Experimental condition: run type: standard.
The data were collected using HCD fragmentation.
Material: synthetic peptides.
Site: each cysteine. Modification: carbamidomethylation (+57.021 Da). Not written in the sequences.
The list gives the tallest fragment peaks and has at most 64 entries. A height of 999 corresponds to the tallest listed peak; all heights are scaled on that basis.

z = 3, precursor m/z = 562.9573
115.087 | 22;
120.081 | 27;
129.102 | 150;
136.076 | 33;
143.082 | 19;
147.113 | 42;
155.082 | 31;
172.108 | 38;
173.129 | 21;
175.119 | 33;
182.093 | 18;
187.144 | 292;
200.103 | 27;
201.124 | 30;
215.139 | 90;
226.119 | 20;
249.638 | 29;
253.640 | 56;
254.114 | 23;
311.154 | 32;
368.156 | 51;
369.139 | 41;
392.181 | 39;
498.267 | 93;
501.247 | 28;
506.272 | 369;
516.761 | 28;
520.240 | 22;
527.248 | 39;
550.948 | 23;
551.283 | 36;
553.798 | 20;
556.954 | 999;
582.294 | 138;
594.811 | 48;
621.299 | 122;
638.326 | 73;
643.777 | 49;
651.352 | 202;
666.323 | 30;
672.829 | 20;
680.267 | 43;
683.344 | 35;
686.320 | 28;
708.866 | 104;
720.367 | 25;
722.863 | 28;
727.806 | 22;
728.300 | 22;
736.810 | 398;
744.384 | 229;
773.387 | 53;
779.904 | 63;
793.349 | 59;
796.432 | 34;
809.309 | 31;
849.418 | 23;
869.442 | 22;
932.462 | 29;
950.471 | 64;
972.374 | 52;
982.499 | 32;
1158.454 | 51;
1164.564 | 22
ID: QAADLRPGGTVDPYAR, probability 0.99
Chemical formula: C72H115N23O24; Error: +0.9 ppm; Measured neutral mass: 1685.850 Da; Residues the ladder does not order: P7-T10, P13-A15
Fragment assignments:
  556.954 parent-H2O^3
  506.272 y4
  744.384 y14^2
  651.352 y12^2
  582.294 b12-H2O^2
  621.299 y5
  708.866 y13^2
  638.326 b6-NH3
  950.471 b10-NH3
  779.904 y15^2
  253.640 y4^2
  368.156 b4-H2O
  594.811 y11^2
  369.139 b4-NH3
  527.248 internal PGGTVD
  172.108 a2
  136.076 immonium Y
  175.119 y1
  311.154 y5^2
  155.082 internal PG
  201.124 internal TV
  516.761 y10^2
  200.103 b2
  720.367 y6
  849.418 b9-NH3
  254.114 b3-NH3
  1164.564 b12-NH3
  115.087 internal AA-CO
  173.129 internal TV-CO
  143.082 internal AA
  182.093 b2-H2O